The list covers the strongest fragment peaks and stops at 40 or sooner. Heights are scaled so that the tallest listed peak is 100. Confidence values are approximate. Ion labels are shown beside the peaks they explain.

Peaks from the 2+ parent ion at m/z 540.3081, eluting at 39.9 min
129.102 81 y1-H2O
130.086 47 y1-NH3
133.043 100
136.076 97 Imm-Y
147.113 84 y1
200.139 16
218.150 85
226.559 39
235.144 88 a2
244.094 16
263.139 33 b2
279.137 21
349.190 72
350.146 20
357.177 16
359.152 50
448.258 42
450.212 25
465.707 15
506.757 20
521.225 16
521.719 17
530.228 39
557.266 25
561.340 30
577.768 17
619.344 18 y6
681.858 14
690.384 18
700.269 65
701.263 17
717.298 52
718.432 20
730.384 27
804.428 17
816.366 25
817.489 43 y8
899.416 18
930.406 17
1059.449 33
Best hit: YVVVNSTLGK, low

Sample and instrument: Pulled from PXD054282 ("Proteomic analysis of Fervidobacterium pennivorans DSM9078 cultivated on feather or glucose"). Sample: Fervidobacterium pennivorans DSM 9078. Sample conditions: strain: DSM 9078; genome: CP003260. Peptides were generated by digestion with trypsin. The data come from Orbitrap Exploris 480.